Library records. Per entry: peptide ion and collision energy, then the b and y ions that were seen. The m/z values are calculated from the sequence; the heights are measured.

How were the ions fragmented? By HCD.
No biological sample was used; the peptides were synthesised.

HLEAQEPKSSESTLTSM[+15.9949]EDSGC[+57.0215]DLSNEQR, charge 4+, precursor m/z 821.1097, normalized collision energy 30
175.12 37 y1
226.12 31 b4^2+
251.15 29 b2
303.18 28 y2
432.22 24 y3
546.26 36 y4
579.29 20 b5
633.30 97 y5
662.31 18 b12^2+
708.33 100 b6
712.84 38 b13^2+
754.33 21 b21^3+
769.38 24 b14^2+
819.90 32 b15^2+
861.41 52 y7
1001.46 19 b18^2+
1021.44 25 y8
1078.46 53 y9
1165.49 34 y10
1280.52 23 y11

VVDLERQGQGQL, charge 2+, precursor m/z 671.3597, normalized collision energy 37
132.10 5 y1
199.14 36 b2
260.16 3 y2
314.17 36 b3
427.26 2 b4
556.30 2 b5
712.40 17 b6
786.42 24 y7
840.46 6 b7
897.48 21 b8
915.46 28 y8
1025.54 23 b9
1028.55 28 y9
1082.56 19 b10
1143.58 100 y10
1210.62 5 b11
1242.64 10 y11

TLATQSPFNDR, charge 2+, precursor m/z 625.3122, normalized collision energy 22
215.14 70 b2
286.18 36 b3
387.22 22 b4
432.20 4 y7^2+
482.73 18 y8^2+
515.28 17 b5
518.25 41 y9^2+
551.26 3 y4
574.79 5 y10^2+
602.31 8 b6
648.31 65 y5
735.34 100 y6
863.40 41 y7
964.45 56 y8
1035.49 88 y9

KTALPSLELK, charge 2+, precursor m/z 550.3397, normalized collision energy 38
147.11 27 y1
230.15 7 b2
256.17 1 b5^2+
260.20 30 y2
301.19 4 b3
343.71 3 y6^2+
356.22 4 b7^2+
389.24 14 y3
414.27 9 b4
502.32 11 y4
511.32 1 b5
589.36 10 y5
598.36 5 b6
686.41 100 y6
711.44 6 b7
799.49 14 y7
840.48 7 b8
870.53 22 y8
953.57 4 b9
971.58 22 y9

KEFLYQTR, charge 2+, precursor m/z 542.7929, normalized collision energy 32
175.12 9 y1
258.14 9 b2
276.17 4 y2
404.23 10 y3
405.21 7 b3
414.22 1 y6^2+
518.30 4 b4
567.29 40 y4
680.37 33 y5
681.36 9 b5
809.42 1 b6
827.44 100 y6
910.47 1 b7
956.48 73 y7

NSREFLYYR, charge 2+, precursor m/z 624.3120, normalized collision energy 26
175.12 100 y1
202.08 8 b2
338.18 22 y2
358.18 20 b3
487.23 26 b4
501.25 27 y3
523.77 19 y7^2+
567.29 13 y8^2+
614.33 32 y4
634.29 4 b5
747.38 45 b6
761.40 51 y5
890.44 49 y6
910.44 81 b7
1073.51 80 b8

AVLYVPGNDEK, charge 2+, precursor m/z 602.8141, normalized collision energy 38
147.11 2 y1
171.11 35 b2
276.16 6 y2
284.20 25 b3
330.15 3 y6^2+
391.18 4 y3
447.26 4 b4
505.23 4 y4
562.25 9 y5
659.30 100 y6
758.37 16 y7
921.43 5 y8
1034.52 2 y9

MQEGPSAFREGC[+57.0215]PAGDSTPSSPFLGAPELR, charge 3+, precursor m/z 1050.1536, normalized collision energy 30
175.12 9 y1
260.11 34 b2
288.20 18 y2
389.15 10 b3
417.25 2 y3
446.17 4 b4
500.28 7 y9^2+
514.30 27 y4
543.80 2 y10^2+
585.34 7 y5
635.84 11 y12^2+
642.36 43 y6
675.78 2 b12^2+
686.37 2 y13^2+
701.29 2 b7
755.44 21 y7
759.83 2 b14^2+
845.85 1 b16^2+
889.37 2 b17^2+
899.95 2 y18^2+
902.51 12 y8
939.89 2 b18^2+
999.56 64 y9
1004.46 3 b9
1086.59 16 y10
1133.50 3 b10
1151.05 2 y22^2+
1173.63 14 y11
1190.53 4 b11
1224.58 3 y23^2+
1260.10 2 y24^2+
1270.68 100 y12
1350.56 15 b12
1352.15 8 y26^2+
1371.73 8 y13
1380.66 14 y27^2+
1445.18 13 y28^2+
1458.76 13 y14
1518.65 5 b14
1630.81 4 y16
1690.69 4 b16
1798.90 2 y18
1878.77 5 b18

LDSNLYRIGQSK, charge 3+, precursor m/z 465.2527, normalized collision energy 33
147.11 25 y1
229.12 34 b2
234.14 43 y2
316.15 1 b3
344.71 4 y6^2+
362.20 3 y3
419.22 18 y4
426.24 16 y7^2+
430.19 7 b4
431.72 1 b7^2+
482.78 23 y8^2+
532.31 13 y5
539.80 24 y9^2+
543.28 1 b5
583.32 93 y10^2+
624.32 1 b11^2+
640.83 100 y11^2+
688.41 14 y6
851.47 37 y7
862.44 4 b7
964.56 15 y8
975.53 1 b8
1078.60 4 y9

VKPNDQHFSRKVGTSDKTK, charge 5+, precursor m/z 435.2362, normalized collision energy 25
147.11 12 y1
188.63 5 y3^2+
228.17 28 b2
248.16 10 y2
376.26 13 y3
451.92 15 y12^3+
491.28 6 y4
497.61 30 y13^3+
540.29 25 y14^3+
554.29 9 b5
560.33 6 y10^2+
578.31 11 y5
578.64 23 y15^3+
603.84 11 y11^2+
616.65 100 y16^3+
649.00 18 y17^3+
677.38 33 y12^2+